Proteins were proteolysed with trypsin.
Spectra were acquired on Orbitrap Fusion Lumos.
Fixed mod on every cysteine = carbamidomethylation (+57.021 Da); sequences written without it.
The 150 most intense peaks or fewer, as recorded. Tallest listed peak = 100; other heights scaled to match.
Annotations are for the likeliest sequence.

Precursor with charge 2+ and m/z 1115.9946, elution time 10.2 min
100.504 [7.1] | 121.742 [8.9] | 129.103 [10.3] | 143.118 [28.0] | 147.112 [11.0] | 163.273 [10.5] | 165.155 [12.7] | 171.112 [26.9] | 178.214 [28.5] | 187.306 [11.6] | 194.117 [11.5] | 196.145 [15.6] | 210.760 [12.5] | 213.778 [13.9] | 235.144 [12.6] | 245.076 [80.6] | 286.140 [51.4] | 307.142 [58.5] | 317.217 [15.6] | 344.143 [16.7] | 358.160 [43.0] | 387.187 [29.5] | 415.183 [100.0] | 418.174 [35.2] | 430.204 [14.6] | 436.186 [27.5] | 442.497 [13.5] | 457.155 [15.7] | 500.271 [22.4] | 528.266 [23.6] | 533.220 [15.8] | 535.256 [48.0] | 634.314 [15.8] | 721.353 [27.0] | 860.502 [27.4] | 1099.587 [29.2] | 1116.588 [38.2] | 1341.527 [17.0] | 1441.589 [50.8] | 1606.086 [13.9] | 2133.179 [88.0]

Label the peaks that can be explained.
y1 = 147.112, y2 = 307.142, y3 = 436.186, y4 = 535.256, y5 = 634.314, y6 = 721.353, y12 = 1441.589, b2 = 171.112, b3 = 286.140, b4 = 415.183, b5 = 528.266, y1-H2O = 129.103, y3-H2O = 418.174, a2 = 143.118, a4 = 387.187, a5 = 500.271, DE internal = 245.076, VDE internal = 344.143, DEI internal = 358.160

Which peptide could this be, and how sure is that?
- AVDEIYVTCESDQSVVECK, 99%

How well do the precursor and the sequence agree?
m/z calculated: 1115.9958. Resulting error: -1.0 ppm.